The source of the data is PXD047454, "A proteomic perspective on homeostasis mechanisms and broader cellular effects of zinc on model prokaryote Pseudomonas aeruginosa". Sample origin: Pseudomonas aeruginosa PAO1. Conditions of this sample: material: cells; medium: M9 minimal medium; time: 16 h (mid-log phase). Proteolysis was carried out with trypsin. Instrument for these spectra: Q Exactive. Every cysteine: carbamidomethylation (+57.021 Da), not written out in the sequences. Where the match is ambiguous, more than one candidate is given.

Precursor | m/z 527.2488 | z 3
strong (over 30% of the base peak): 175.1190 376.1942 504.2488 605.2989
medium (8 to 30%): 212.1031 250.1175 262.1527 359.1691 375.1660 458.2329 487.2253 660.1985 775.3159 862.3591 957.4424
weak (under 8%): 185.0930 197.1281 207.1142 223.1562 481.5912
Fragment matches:
y(1) 175.1190
b(2) 197.1281
internal PN 212.1031
y(2) 262.1527
y(3)-NH3 359.1691
internal PNY 375.1660
y(3) 376.1942
y(4)-NH3 487.2253
y(4) 504.2488
y(5) 605.2989
b(7) 775.3159
b(8) 862.3591
b(9)-H2O 957.4424
Potential peptides: {"VPNYADDSLTQNSR": "99%"}
Calculated monoisotopic mass: 1578.7274 Da
Observed mass: 1578.725 Da
Residues the ladder does not order: V1-P2, N3-D7